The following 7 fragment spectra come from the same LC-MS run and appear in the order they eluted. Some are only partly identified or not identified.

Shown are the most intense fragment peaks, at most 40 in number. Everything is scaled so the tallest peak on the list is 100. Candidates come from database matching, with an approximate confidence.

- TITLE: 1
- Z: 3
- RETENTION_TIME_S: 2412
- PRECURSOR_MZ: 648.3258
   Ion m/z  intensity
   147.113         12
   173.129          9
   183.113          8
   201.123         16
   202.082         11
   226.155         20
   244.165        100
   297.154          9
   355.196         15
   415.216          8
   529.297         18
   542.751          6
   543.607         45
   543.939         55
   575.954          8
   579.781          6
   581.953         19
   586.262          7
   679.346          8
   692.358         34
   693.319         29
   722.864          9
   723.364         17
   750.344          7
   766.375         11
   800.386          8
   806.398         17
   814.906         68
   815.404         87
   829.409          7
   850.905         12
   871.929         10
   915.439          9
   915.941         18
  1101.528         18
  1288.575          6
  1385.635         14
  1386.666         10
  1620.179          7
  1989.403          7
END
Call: LSNPSSKQGSQHYGVEPK
Confidence in the match: high, 99%
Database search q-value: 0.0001
Residues the ladder does not order: K7-Q8, G9-Q11, G14-E16
Matched peaks:
y_1 147.11
y_2 244.17
y_5 529.30
y_6 692.36
y_7 829.41
y_7²⁺ 415.22
y_10 1101.53
y_12²⁺ 679.35
y_13²⁺ 722.86
y_14²⁺ 766.38
y_15²⁺ 814.91
y_15³⁺ 543.61
y_16²⁺ 871.93
y_17²⁺ 915.44
b_2 201.12
y_2-H2O 226.16
y_3-H2O 355.20
y_10-NH3²⁺ 542.75
y_15-NH3²⁺ 806.40
b_2-H2O 183.11
b_3-H2O 297.15
a_2 173.13
internal SN 202.08
y_15³⁺ M+1 543.94
y_15²⁺ M+1 815.40
y_17²⁺ M+1 915.94

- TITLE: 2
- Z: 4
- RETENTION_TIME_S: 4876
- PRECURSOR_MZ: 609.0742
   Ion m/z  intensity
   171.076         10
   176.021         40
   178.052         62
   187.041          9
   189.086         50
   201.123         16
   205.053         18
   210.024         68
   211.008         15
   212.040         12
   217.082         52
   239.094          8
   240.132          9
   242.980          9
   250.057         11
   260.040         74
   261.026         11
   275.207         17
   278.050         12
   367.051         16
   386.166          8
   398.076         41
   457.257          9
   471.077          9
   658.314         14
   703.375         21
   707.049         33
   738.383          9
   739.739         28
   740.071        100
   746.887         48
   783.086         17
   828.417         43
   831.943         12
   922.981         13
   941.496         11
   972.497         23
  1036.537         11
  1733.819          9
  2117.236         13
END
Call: SEVARDLGLSYTRPLQENEKK
Confidence in the match: fairly high, 90%
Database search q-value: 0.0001
Residues the ladder does not order: S1-E2, V3-D6, Y11-E19
Matched peaks:
y_2 275.21
y_11²⁺ 703.38
y_12²⁺ 746.89
y_14²⁺ 831.94
y_19³⁺ 739.74
b_2 217.08
b_6 658.31
b_8 828.42
b_9 941.50
y_12-NH3²⁺ 738.38
a_2 189.09

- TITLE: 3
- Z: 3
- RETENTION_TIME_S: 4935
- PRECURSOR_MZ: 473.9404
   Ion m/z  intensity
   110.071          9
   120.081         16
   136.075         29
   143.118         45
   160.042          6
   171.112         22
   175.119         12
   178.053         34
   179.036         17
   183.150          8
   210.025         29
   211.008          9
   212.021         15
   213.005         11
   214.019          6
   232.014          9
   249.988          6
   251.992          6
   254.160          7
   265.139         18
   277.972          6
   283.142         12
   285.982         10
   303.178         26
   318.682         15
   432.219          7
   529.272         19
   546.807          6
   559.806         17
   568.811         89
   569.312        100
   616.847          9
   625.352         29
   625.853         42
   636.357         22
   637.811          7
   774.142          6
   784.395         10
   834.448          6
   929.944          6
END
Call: GLLPRVPGTPEQR
Confidence in the match: high, 99%
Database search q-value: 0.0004
Residues the ladder does not order: G1-L2, P4-V6, P7-T9
Matched peaks:
y_1 175.12
y_2 303.18
y_3 432.22
y_4 529.27
y_4²⁺ 265.14
y_7 784.40
y_10²⁺ 568.81
y_11²⁺ 625.35
b_2 171.11
y_10-H2O²⁺ 559.81
y_11-NH3²⁺ 616.85
a_2 143.12
internal PR 254.16
y_10²⁺ M+1 569.31
y_11²⁺ M+1 625.85

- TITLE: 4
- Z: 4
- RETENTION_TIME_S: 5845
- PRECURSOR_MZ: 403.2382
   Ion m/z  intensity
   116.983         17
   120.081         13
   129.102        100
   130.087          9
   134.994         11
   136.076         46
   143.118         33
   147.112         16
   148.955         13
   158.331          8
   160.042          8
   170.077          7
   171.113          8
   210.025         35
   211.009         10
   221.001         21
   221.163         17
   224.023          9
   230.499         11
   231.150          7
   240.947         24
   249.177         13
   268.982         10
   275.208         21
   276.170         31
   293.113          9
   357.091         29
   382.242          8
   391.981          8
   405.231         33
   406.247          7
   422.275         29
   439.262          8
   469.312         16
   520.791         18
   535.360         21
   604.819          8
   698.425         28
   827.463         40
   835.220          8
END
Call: AVKGLTGGVEYLFKK
Confidence in the match: fairly high, 90%
Lower-ranked matches: GVKALTGGVEYLFKK (very low, 10%)
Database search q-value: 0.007
Residues the ladder does not order: A1-V2, K3-L5, G7-V9
Matched peaks, assuming the first:
y_1 147.11
y_2 275.21
y_3 422.28
y_4 535.36
y_5 698.43
y_6 827.46
y_9²⁺ 520.79
b_2 171.11
b_5 469.31
y_1-H2O 129.10
y_1-NH3 130.09
y_6-H2O²⁺ 405.23
a_2 143.12
internal FK 276.17
internal EY 293.11
F immonium 120.08
Y immonium 136.08

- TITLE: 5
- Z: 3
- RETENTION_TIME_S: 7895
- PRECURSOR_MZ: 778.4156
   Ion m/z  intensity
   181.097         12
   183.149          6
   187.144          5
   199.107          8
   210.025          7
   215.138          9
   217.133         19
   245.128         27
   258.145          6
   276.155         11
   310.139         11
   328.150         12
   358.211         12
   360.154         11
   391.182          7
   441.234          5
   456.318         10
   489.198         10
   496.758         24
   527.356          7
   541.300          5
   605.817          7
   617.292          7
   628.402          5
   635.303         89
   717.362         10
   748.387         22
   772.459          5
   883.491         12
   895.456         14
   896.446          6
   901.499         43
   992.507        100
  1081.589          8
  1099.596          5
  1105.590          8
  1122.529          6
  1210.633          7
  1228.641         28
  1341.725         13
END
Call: KTIIATGSEPTELPFLPFDEK
Confidence in the match: high, 99%
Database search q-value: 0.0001
Residues the ladder does not order: K1-I4, G7-S8, P10-T11, P17-F18, E20-K21
Matched peaks:
y_2 276.16
y_3 391.18
y_5 635.30
y_6 748.39
y_7 895.46
y_8 992.51
y_8²⁺ 496.76
y_9 1105.59
b_4 456.32
b_5 527.36
b_6 628.40
b_8 772.46
b_9 901.50
b_11 1099.60
b_12 1228.64
b_13 1341.73
y_2-H2O 258.15
y_5-H2O 617.29
b_9-H2O 883.49
b_11-H2O 1081.59
b_11-H2O²⁺ 541.30
b_12-H2O 1210.63
b_12-H2O²⁺ 605.82
internal PT-H2O 181.10
internal TI-CO 187.14
internal PT 199.11
internal TI 215.14
internal PF-CO 217.13
internal PF 245.13
internal EPT-H2O 310.14
internal EPT 328.15
internal LPF 358.21
internal PFD 360.15
internal PTEL 441.23
internal PFDE 489.20
internal PFLPFD 717.36

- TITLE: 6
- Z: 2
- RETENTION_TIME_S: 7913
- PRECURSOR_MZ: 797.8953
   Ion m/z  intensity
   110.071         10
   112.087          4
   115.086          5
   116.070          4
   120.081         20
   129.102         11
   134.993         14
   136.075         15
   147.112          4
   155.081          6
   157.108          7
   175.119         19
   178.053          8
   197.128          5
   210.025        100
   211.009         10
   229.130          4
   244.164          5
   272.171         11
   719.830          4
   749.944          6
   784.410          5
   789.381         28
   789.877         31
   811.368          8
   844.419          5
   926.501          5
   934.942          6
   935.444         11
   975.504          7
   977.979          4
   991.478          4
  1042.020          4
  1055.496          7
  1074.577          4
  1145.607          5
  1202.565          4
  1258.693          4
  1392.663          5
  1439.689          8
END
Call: RSQEYFPFFFAR
Confidence in the match: fairly high, 90%
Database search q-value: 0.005
Residues the ladder does not order: S2-F6, P7-F8, F10-A11
Matched peaks:
y_1 175.12
y_6 784.41
y_11²⁺ 719.83
b_6 811.37
b_8 1055.50
b_9 1202.57
y_1-H2O 157.11
y_2-NH3 229.13
precursor-NH3²⁺ 789.38
R-NH3 immonium 112.09
F immonium 120.08
Y immonium 136.08
precursor-NH3²⁺ M+1 789.88

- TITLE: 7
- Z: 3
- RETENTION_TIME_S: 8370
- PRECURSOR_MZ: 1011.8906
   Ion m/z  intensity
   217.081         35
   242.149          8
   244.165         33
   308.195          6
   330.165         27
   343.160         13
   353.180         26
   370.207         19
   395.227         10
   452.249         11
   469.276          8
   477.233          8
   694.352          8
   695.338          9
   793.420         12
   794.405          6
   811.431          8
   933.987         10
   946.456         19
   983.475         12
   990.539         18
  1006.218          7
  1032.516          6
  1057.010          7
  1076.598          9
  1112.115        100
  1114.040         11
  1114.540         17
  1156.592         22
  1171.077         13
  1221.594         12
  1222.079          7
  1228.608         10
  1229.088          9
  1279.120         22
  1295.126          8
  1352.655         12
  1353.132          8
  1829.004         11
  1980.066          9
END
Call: QLQVQDVPPISPAAESLLSKFEEVAIPK
Confidence in the match: low, 60%
Matched peaks:
y_2 244.17
y_17 1829.00
y_21²⁺ 1112.12
b_2 242.15
b_3 370.21
b_4 469.28
b_7 811.43
b_3-NH3 353.18
b_4-NH3 452.25
b_6-H2O 694.35
b_6-NH3 695.34
b_7-H2O 793.42
b_7-NH3 794.41
precursor-NH3³⁺ 1006.22
internal ES 217.08
internal PPI 308.20
internal ESL 330.17
internal VQD 343.16
internal PPIS 395.23

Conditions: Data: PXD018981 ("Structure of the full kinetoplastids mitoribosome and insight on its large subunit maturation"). Organisms in this study: Leishmania tarentolae and Trypanosoma cruzi cruzi. Digestion enzyme: trypsin. The peptides were measured on Q Exactive.